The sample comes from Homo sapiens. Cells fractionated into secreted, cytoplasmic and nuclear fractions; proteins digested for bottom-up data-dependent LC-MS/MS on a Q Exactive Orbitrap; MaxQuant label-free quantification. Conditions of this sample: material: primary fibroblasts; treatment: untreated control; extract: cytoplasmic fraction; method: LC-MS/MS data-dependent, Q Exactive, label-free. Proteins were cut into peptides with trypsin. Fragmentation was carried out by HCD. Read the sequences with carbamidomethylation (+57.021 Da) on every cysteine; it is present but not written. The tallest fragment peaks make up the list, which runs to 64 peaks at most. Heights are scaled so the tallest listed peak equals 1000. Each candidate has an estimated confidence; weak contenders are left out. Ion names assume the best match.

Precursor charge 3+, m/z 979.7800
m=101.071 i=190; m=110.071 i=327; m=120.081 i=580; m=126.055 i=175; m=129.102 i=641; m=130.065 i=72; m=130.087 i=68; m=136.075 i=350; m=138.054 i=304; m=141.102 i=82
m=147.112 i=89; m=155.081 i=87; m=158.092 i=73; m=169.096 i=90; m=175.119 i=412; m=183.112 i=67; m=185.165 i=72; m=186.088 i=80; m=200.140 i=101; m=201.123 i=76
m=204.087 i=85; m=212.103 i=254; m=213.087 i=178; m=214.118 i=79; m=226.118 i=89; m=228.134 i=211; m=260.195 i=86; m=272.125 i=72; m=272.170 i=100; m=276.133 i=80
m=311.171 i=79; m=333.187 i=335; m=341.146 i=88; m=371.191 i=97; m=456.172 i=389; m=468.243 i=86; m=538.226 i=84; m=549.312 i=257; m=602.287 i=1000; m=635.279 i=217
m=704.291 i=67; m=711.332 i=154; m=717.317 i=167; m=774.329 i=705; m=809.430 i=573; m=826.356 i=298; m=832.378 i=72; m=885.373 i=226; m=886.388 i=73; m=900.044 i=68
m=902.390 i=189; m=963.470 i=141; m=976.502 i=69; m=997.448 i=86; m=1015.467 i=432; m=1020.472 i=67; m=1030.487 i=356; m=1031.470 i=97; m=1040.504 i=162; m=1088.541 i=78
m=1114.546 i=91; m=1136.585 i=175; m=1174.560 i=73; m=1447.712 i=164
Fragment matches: y_1+ +R (175.119), y_3+ +SA (333.187), y_6+ +GPD (602.287), y_7+ +D (717.317), y_8+ +G (774.329), y_9+ +Q (902.390), y_10+ +L (1015.467), y_11+ +V (1114.546), b_4+ (371.191), b_5+ +P (468.243), b_7+ +DQ (711.332), b_8+ +D (826.356), y_1-NH3+ (158.092), y_9-NH3+ (885.373), a_2+ (129.102), GP internal (155.081), QG internal (186.088), QV-CO internal (200.140), PN internal (212.103), DP internal (213.087), QV internal (228.134), GVD internal (272.125), FQ internal (276.133), PDQ internal (341.146), DPDQ internal (456.172), PPNND internal (538.226), PPPNND internal (635.279), imm(Q) (101.071), imm(F) (120.081)
Best match: VGVDPDQDPPPNNDSFQVLQGDGPDSAR isolated at M+1
Est. probability: 45%
Close rivals: VGVDPDQDPPPNN(deam)DSFQVLQGDGPDSAR, probability 20%; VGVDPDQDPPPN(deam)NDSFQVLQGDGPDSAR, probability 15%; VGVDPDQDPPPNNDSFQ(deam)VLQGDGPDSAR, probability 10%